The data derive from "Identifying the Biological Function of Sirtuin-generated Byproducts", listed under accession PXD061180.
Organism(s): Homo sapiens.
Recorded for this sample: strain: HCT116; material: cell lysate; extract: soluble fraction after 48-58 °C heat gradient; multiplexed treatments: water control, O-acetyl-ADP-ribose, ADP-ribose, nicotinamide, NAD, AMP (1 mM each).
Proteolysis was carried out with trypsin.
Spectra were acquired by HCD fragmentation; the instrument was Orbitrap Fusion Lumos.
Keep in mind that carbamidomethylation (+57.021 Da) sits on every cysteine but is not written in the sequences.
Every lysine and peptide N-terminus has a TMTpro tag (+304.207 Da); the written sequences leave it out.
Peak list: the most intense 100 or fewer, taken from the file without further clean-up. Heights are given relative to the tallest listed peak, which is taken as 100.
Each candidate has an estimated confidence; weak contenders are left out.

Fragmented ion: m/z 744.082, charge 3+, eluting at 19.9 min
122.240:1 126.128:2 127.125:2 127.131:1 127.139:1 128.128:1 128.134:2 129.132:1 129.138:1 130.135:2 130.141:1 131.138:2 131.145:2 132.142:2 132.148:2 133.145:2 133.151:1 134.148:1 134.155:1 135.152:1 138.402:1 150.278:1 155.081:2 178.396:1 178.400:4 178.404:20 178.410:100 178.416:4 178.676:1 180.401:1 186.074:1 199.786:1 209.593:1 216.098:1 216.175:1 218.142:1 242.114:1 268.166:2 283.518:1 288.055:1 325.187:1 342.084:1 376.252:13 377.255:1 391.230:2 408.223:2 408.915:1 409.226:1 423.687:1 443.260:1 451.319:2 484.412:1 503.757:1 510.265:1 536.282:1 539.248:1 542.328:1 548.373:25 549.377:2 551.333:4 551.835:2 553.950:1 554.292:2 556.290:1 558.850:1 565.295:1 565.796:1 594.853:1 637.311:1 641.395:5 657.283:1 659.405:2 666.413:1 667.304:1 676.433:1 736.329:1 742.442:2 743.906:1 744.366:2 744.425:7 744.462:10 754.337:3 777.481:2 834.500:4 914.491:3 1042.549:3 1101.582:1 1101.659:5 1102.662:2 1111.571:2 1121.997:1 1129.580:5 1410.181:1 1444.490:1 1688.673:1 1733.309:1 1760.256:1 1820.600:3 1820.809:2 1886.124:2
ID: APPATGDQSPGLGTQPK, very strong
Modified residues: only the fixed ones
Formula: C85[13C]14H162N22[15N]4O31
Protein: Zinc finger ZZ-type and EF-hand domain-containing protein 1 (ZZEF1, O43149)
Measured neutral mass: 2229.224 Da
Termini: one end was not made by the enzyme
Peak annotations: 548.373 y2 | 376.252 b1 | 1101.659 y8 | 641.395 b4 | 1129.580 b9 | 551.333 y8++ | 834.500 y5 | 1042.549 b8 | 914.491 b7 | 128.134 reporter | 127.125 reporter | 131.138 reporter | 549.377 y2 M+1 | 551.835 y8++ M+1 | 268.166 int PGL | 742.442 b5 | 131.145 reporter | 132.142 reporter | 451.319 y1 | 132.148 reporter | 554.292 int PGLGTQ | 777.481 y4 | 130.135 reporter | 659.405 y3-NH3 | 1111.571 b9-H2O | 1102.662 y8 M+1 | 126.128 reporter | 133.145 reporter | 127.131 reporter | 134.148 reporter | 133.151 reporter | 135.152 reporter | 377.255 b1 M+1 | 542.328 y8-H2O++ | 325.187 int PGLG | 128.128 reporter | 130.141 reporter | 129.138 reporter | 134.155 reporter | 1101.582 a9 | 539.248 int PPATGD | 676.433 y3 | 242.114 int SPG | 129.132 reporter | 594.853 y9++ | 127.139 reporter